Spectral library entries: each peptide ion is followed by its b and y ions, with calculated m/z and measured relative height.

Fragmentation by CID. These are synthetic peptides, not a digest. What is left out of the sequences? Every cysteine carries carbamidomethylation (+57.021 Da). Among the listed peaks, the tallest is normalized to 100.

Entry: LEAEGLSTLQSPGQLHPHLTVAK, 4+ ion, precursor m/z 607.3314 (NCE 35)
243.134 11 b2
314.171 3 b3
383.235 5 y7++
433.251 16 y12+++
443.214 5 b4
462.261 16 y13+++
500.235 4 b5
504.948 15 y14+++
508.306 1 y9++
531.350 1 y5
542.642 15 y15+++
576.325 7 y16+++
600.846 4 y11++
613.319 16 b6
643.030 2 y18+++
649.372 85 y12++
662.037 7 y19+++
670.353 1 b19+++
692.888 82 y13++
700.351 4 b7
705.052 6 y20+++
728.731 52 y21+++
756.918 100 y14++
765.462 9 y7
771.745 3 y22+++
801.399 14 b8
813.460 8 y15++
863.984 2 y16++
907.500 3 y17++
914.483 4 b9
1042.542 4 b10
1129.573 2 b11

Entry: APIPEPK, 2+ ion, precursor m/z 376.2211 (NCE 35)
147.113 4 y1
169.097 17 b2
235.634 2 y4++
244.166 29 y2
282.181 31 b3
292.176 18 y5++
340.703 90 y6++
470.261 100 y4
508.277 26 b5
583.345 31 y5
605.329 2 b6
680.398 5 y6

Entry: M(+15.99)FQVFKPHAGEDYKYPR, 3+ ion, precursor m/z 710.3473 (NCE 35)
272.172 6 y2
295.111 8 b2
363.700 6 y5++
399.204 3 b6++
421.214 4 y6++
423.170 30 b3
435.235 14 y3
447.731 3 b7++
485.735 3 y7++
514.246 5 y8++
516.260 6 b8++
522.238 15 b4
549.764 18 y9++
551.779 7 b9++
563.330 11 y4
580.289 5 b10++
618.294 7 y10++
644.811 12 b11++
666.820 53 y11++
669.307 16 b5
702.324 97 b12++
726.393 33 y5
730.868 31 y12++
783.856 4 b13++
797.401 2 b6
804.402 100 y13++
841.420 15 y6
847.903 16 b14++
853.936 96 y14++
894.454 5 b7
917.965 81 y15++
929.435 5 b15++
970.463 3 y7
977.961 4 b16++
991.500 14 y16++
1027.484 21 y8
1031.513 8 b8
1098.521 11 y9
1102.550 1 b9
1159.572 4 b10
1235.580 2 y10
1332.633 9 y11